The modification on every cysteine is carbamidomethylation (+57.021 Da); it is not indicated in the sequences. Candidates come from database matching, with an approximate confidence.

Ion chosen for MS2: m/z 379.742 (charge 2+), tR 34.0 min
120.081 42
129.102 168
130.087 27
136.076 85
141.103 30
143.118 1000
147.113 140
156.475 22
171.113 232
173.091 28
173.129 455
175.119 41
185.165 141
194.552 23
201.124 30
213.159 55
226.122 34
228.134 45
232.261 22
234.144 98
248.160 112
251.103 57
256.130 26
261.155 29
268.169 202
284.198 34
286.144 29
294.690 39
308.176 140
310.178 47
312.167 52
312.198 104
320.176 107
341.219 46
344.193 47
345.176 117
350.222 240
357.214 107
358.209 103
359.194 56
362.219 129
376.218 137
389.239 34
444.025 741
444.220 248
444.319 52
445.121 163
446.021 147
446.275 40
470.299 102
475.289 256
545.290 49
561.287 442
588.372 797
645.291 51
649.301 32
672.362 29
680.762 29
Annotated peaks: 147.11 -> y1 +K | 248.16 -> y2 +T | 376.22 -> y3 +Q | 475.29 -> y4 +V | 588.37 -> y5 +L | 294.69 -> y5 2+ | 171.11 -> b2 +GI | 284.20 -> b3 +L | 129.10 -> y1-H2O | 130.09 -> y1-NH3 | 358.21 -> y3-H2O | 359.19 -> y3-NH3 | 143.12 -> a2 | 341.22 -> int(LVQ)
Top hit: GILVQTK
Estimated confidence: 98%
Modifications: none
Formula: C34H63N9O10
Theoretical neutral mass: 757.4698 Da
Intensity explained: 40%
Bonds covered: 5 of 6
Measured neutral mass: 757.469 Da

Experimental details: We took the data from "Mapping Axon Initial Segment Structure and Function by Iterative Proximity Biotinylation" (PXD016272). Material from Rattus norvegicus was analysed. Peptides were produced with trypsin as the protease. Frag. method: HCD.